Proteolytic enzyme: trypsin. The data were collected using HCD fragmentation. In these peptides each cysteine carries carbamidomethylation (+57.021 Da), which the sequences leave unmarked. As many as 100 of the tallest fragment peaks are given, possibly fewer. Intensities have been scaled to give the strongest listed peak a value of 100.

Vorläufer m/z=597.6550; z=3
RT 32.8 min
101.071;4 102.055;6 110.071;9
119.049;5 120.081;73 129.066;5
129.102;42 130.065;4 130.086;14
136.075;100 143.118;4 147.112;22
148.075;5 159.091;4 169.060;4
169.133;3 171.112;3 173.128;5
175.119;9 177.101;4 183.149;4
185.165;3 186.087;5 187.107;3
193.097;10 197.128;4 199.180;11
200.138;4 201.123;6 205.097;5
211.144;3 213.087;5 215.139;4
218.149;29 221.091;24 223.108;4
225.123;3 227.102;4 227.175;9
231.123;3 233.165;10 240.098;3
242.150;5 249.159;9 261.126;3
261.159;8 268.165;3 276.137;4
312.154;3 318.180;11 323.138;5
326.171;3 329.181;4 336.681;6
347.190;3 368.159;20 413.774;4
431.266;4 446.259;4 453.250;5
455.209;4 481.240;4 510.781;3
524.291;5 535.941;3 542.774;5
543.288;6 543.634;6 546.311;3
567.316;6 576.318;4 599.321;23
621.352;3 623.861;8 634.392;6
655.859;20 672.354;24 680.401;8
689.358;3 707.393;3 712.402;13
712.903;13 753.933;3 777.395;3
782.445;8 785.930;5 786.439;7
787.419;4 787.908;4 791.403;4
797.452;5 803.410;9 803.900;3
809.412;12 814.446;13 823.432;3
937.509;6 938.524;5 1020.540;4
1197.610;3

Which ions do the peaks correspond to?
102.055 immonium E
110.071 immonium H
120.081 immonium F
129.102 y1-H2O
130.086 y1-NH3
136.075 immonium Y
147.112 y1
177.101 internal GF-CO
193.097 a2
199.180 internal LL-CO
200.138 y2-H2O
201.123 y2-NH3
205.097 internal GF
218.149 y2
221.091 b2
227.102 internal PE
227.175 internal LL
233.165 internal FL-CO
261.126 internal LM[Oxidation]
261.159 internal FL
276.137 internal M[Oxidation]K
318.180 internal GFL
326.171 internal PEV
329.181 y3-H2O
336.681 y6++
347.190 y3
368.159 b3
431.266 internal GFLL
446.259 y4
453.250 a4
455.209 internal PEVE
481.240 b4
524.291 y13+++
542.774 y9++
567.316 y10-CH4SO++
576.318 b5-H2O
599.321 y10++
623.861 y11-CH4SO++
655.859 y11++
672.354 y6
680.401 y12-CH4SO++
712.402 y12++
712.903 y12++ isotope
753.933 y13-CH4SO++
782.445 y14-CH4SO++
785.930 y13++
786.439 y13++ isotope
791.403 y7-H2O
809.412 y7
814.446 y14++
937.509 y8
1020.540 y9-CH4SO

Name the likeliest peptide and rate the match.
YGFLLLM[Oxidation]KHPEVEAK (firm)